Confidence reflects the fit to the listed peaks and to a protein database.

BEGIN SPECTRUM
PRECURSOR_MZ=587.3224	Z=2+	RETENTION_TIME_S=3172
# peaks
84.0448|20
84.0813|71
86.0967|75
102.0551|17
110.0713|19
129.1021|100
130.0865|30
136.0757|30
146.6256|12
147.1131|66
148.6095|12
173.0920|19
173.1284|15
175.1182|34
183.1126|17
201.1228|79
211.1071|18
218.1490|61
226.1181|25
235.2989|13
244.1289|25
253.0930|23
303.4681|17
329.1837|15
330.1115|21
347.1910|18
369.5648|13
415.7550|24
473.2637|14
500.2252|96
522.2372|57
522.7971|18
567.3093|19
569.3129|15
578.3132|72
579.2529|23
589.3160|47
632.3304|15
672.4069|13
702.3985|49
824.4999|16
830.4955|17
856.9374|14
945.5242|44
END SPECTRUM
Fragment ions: 147.1131 [y1 +K] | 218.1490 [y2 +A] | 347.1910 [y3 +E] | 589.3160 [y5 +LE] | 702.3985 [y6 +L] | 830.4955 [y7 +K] | 415.7550 [y7++] | 945.5242 [y8 +D] | 473.2637 [y8++] | 522.7971 [y9++ +V] | 129.1021 [y1-H2O] | 130.0865 [y1-NH3] | 329.1837 [y3-H2O] | 211.1071 [b2-H2O] | 567.3093 [b5-H2O] | 102.0551 [a1] | 201.1228 [a2] | 578.3132 [precursor-H2O++] | 244.1289 [internal DK] | 84.0448 [Imm-E-H2O] | 84.0813 [Imm-K-NH3] | 86.0967 [Imm-L/I]
Possible identities:
#1 EVDKLLEEAK: high
Chemical formula: C51H88N12O19
Calculated mass: 1172.6289 Da
Precursor error: +1.2 ppm
Matched intensity: 63%
Bonds covered: 8 of 9
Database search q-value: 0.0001
Protein's organism: Bacillus atrophaeus
Precursor neutral mass: 1172.630 Da

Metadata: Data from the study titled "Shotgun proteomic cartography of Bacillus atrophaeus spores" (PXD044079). The sample was prepared from Bacillus atrophaeus ATCC 9372. Sample details: strain: ATCC 9372; material: spores; extract: SDS-PAGE single band, trypsin digest. Protein digestion was performed with trypsin. MS/MS acquired on Q Exactive HF.